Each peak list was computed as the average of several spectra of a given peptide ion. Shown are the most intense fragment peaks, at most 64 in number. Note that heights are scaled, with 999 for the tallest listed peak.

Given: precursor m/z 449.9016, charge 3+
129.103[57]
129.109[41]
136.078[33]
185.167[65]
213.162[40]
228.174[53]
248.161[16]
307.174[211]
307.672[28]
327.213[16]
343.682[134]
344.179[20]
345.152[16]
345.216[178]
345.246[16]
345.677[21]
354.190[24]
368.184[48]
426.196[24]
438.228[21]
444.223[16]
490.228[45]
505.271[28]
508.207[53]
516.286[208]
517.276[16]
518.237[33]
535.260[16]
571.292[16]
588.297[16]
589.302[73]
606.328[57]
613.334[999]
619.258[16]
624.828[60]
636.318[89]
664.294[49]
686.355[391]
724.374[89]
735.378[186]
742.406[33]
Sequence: VKYSQEPGNPTK (99%)
Formula: C59H94N16O20 | Monoisotopic mass: 1346.6830 Da | Intensity explained: 67% | Source protein: Large ribosomal subunit protein uL22 (RPL17, O48557) | Protein's organism: Zea mays | Order not fixed by the main ion series: Y3-Q5, G8-N9, T11-K12
Annotation:
248.161 y2
345.216 y3
516.286 y5
613.334 y6
307.174 y6^2
624.828 y11^2
228.174 b2
606.328 b5
735.378 b6
368.184 b6^2
129.103 y1-18
327.213 y3-18
724.374 y7-18
589.302 b5-17
444.223 parent-17^3
508.207 int(YSQE)
136.078 Y immonium
307.672 y6^2 iso1

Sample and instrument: The sample was obtained from Zea mays. The experiment used CID for fragmentation.